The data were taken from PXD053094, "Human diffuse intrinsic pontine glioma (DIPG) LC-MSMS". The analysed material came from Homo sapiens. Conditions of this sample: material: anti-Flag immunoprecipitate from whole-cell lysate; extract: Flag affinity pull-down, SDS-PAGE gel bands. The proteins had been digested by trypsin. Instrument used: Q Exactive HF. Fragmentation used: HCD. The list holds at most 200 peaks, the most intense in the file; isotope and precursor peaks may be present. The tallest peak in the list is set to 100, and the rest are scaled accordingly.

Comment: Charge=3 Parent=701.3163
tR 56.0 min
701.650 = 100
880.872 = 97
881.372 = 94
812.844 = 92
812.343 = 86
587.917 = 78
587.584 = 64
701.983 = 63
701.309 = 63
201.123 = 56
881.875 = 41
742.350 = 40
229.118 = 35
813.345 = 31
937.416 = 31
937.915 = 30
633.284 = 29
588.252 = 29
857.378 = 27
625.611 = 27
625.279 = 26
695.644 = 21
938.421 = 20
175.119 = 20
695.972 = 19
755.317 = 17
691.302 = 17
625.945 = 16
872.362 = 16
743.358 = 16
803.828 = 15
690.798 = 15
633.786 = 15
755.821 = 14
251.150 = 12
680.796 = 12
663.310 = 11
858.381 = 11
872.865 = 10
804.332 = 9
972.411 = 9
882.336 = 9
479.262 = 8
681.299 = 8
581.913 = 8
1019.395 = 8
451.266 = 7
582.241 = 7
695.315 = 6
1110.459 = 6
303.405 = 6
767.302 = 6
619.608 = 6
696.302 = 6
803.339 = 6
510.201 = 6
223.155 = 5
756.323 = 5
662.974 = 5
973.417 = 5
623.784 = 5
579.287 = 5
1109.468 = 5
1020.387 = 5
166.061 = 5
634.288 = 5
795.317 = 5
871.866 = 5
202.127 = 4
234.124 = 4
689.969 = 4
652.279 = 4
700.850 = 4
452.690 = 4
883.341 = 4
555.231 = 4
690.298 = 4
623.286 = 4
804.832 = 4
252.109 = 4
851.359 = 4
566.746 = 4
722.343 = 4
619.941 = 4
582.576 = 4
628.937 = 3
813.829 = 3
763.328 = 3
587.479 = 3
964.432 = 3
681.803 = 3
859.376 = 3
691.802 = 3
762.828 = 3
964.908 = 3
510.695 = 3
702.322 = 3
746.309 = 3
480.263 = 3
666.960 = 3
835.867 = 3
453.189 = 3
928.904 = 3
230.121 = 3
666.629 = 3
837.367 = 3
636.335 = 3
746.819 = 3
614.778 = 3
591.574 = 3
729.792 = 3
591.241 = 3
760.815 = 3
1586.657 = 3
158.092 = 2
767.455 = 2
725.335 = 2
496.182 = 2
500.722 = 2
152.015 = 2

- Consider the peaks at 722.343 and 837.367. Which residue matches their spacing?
  Spacing 115.024 -> aspartate (D), residue mass 115.027.

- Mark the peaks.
  y1 +R = 175.12, y4 +FQE = 579.29, y5 +Y = 742.35, y6 +D = 857.38, y7 +D = 972.41, y8 +H = 1109.47, y8(2+) = 555.23, y9(2+) +R = 633.28, y10(2+) +D = 690.80, y11(2+) +E = 755.32, y12(2+) +N = 812.34, y13(2+) +H = 880.87, y13(3+) = 587.58, y14(2+) +L = 937.42, y14(3+) = 625.28, y15(3+) +L = 662.97, b2 +DL = 229.12, b4 +LH = 479.26, b6 +NE = 722.34, b7 +D = 837.37, b10(2+) +RHD = 623.29, b11(2+) +D = 680.80, b13(2+) +YF = 835.87, y1-NH3 = 158.09, y5-NH3 = 725.34, y11-H2O(2+) = 746.31, y12-H2O(2+) = 803.34, y12-NH3(2+) = 803.83, y13-H2O(2+) = 871.87, y13-NH3(2+) = 872.36, y14-NH3(2+) = 928.90, b10-NH3(2+) = 614.78, a2 = 201.12, a4 = 451.27, prec-H2O(3+) = 695.32, prec-NH3(3+) = 695.64, internal LH-CO = 223.16, internal LH = 251.15, internal HN = 252.11, internal HNED = 496.18, a2 iso1 = 202.13, b2 iso1 = 230.12, b4 iso1 = 480.26, y13(3+) iso1 = 587.92, y13(3+) iso2 = 588.25, b10(2+) iso1 = 623.78, y14(3+) iso1 = 625.61, y14(3+) iso2 = 625.95, y9(2+) iso1 = 633.79, y9(2+) iso2 = 634.29, y15(3+) iso1 = 663.31, b11(2+) iso1 = 681.30, b11(2+) iso2 = 681.80, y10(2+) iso1 = 691.30, y10(2+) iso2 = 691.80, prec-NH3(3+) iso1 = 695.97, prec-NH3(3+) iso2 = 696.30, y5 iso1 = 743.36, y11(2+) iso1 = 755.82, y11(2+) iso2 = 756.32, y12-NH3(2+) iso1 = 804.33, y12-NH3(2+) iso2 = 804.83, y12(2+) iso1 = 812.84, y12(2+) iso2 = 813.35, y6 iso1 = 858.38, y13-NH3(2+) iso1 = 872.87, y13(2+) iso1 = 881.37, y13(2+) iso2 = 881.88, y14(2+) iso1 = 937.92, y14(2+) iso2 = 938.42, y7 iso1 = 973.42

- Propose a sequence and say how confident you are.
  DLLHNEDRHDDYFQER
P(correct): 99%
Lower-ranked matches: none close